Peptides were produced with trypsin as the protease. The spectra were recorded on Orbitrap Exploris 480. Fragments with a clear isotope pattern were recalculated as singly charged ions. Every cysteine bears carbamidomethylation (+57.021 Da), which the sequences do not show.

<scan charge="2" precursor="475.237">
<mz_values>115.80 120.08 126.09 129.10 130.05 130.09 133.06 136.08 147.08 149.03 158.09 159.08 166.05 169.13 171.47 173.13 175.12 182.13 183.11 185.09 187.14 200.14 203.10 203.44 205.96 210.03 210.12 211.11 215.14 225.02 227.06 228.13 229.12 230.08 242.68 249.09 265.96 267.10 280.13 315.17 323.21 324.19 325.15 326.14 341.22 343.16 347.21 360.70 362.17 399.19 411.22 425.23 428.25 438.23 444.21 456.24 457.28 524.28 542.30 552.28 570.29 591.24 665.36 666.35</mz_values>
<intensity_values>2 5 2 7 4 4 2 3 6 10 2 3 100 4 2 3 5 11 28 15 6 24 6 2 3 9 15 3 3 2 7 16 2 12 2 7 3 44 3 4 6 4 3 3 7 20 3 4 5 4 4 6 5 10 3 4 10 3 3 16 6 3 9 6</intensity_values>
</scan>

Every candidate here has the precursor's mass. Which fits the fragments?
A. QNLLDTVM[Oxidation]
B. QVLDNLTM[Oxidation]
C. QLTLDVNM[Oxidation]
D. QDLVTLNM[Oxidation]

QVLDNLTM[Oxidation], labeled B. Matched fragment ions of the b and y series: 1 for A, 6 for B, 1 for C and 2 for D.

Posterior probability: 0.99
Labelled peaks: 166.05 is y1, 187.14 is int LT-CO, 200.14 is a2, 203.10 is y2-CH4SO, 210.12 is b2-H2O, 211.11 is b2-NH3, 215.14 is int LT, 228.13 is b2, 229.12 is int LD, 230.08 is int DN, 249.09 is y2-H2O, 267.10 is y2, 323.21 is b3-H2O, 324.19 is b3-NH3, 341.22 is b3, 343.16 is int LDN, 362.17 is y3-H2O, 428.25 is a4, 438.23 is b4-H2O, 444.21 is int DNLT, 456.24 is b4, 552.28 is b5-H2O, 570.29 is b5, 591.24 is y5-H2O, 665.36 is b6-H2O, 666.35 is b6-NH3